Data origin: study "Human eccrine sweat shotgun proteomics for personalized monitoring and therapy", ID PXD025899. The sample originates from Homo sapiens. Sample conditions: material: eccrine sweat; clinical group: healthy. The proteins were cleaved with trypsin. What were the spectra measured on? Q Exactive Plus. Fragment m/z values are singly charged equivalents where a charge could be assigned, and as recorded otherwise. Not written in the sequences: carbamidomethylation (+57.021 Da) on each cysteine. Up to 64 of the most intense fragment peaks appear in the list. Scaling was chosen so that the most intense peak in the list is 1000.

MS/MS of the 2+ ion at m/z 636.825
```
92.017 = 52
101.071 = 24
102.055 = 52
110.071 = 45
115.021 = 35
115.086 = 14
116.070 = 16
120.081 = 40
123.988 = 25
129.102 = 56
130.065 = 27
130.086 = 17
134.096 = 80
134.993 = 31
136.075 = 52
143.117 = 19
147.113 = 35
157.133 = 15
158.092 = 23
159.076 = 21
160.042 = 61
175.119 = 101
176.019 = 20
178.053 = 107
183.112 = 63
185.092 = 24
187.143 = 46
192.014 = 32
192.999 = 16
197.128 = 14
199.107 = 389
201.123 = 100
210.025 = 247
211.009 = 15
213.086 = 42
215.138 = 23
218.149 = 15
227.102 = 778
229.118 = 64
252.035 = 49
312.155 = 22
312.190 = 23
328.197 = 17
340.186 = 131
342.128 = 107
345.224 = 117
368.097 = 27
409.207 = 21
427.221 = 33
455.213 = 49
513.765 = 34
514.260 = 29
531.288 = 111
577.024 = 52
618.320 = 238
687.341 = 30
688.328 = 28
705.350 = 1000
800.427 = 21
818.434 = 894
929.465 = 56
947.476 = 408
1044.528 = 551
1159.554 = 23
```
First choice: LDPEISSGEGLR
Confidence: 99%
Calculated monoisotopic mass: 1271.6357 Da
Matched intensity: 79%
Bond coverage: 9 of 11
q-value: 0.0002
Protein's organism: Homo sapiens
Neutral mass: 1271.635 Da
Order not fixed by the main ion series: G8-E9, G10-L11
Fragment ions: 175.12 y1, 345.22 y3, 531.29 y5, 618.32 y6, 705.35 y7, 818.43 y8, 947.48 y9, 1044.53 y10, 1159.55 y11, 229.12 b2, 455.21 b4, 158.09 y1-NH3, 328.20 y3-NH3, 514.26 y5-NH3, 687.34 y7-H2O, 688.33 y7-NH3, 800.43 y8-H2O, 929.47 y9-H2O, 513.77 y10-H2O(2+), 201.12 a2, 427.22 a4, 185.09 int. DP-CO, 199.11 int. PE-CO, 213.09 int. DP, 227.10 int. PE, 340.19 int. PEI, 342.13 int. DPE, 102.06 immonium E